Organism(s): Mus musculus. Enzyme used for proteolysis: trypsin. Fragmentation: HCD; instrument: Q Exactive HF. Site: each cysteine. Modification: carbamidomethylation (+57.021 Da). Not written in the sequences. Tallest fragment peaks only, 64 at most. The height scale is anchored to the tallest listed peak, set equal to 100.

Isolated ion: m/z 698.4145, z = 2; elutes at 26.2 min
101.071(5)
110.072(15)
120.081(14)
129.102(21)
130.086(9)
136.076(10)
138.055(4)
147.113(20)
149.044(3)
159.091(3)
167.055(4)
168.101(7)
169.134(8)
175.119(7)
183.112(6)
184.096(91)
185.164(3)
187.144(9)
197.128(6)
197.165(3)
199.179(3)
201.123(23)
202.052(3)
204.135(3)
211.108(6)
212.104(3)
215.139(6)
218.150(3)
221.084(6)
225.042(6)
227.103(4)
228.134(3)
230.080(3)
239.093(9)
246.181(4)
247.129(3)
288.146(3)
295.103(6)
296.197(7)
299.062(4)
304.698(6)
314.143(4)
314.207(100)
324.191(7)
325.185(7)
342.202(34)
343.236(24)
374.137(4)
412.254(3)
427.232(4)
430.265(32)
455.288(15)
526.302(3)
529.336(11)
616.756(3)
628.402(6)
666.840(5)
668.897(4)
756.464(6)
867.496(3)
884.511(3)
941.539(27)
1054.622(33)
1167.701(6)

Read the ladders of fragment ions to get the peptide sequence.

Precursor neutral mass is 1394.814 Da (m/z 698.4145, charge state 2+).

y ladder, read from the C-terminal end, beginning with water plus a proton (19.018):
y1 147.113: +128.095 = K
y2 246.181: +99.068 = V
y3 343.236: +97.055 = P
y4 430.265: +87.029 = S
y5 529.336: +99.071 = V
y6 628.402: +99.066 = V
y7 756.464: +128.062 = Q
y8 884.511: +128.047 = Q
y9 941.539: +57.028 = G
y10 1054.622: +113.083 = L/I
y11 1167.701: +113.079 = L/I
Interval from the last y ion to the full peptide (MH+): 228.12 = possibly D + L/I, or E + V (order not shown)

b ions read from the N-terminal end; the starting point is a proton (1.007):
b? 342.202: +341.195 = an unassigned stretch
b? 455.288: +113.086 = L/I
b? 867.496: +412.208 = an unassigned stretch

Sequence with mass gaps: {228.12}LLGQQVVSPVK. L stands for leucine or isoleucine, which have the same mass.

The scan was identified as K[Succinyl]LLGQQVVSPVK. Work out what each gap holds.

228.12 Da is K[Succinyl], whose residues add up to 228.111.
Whole peptide: calculated 1394.813 Da, measured 1394.814.

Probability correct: 99%
What each peak is:
| m/z | ion |
|---|---|
| 314.207 | a2 |
| 342.202 | b2 |
| 1054.622 | y10 |
| 430.265 | y4 |
| 941.539 | y9 |
| 343.236 | y3 |
| 201.123 | a1 |
| 129.102 | y1-H2O |
| 147.113 | y1 |
| 455.288 | b3 |
| 529.336 | y5 |
| 130.086 | y1-NH3 |
| 169.134 | internal-PV-CO |
| 324.191 | b2-H2O |
| 628.402 | y6 |
| 756.464 | y7 |
| 197.128 | internal-PV |
| 1167.701 | y11 |
| 101.071 | imm. Q |
| 427.232 | internal-LGQQ |
| 246.181 | y2 |
| 412.254 | y4-H2O |
| 884.511 | y8 |
| 228.134 | internal-QV |
| 867.496 | b7 |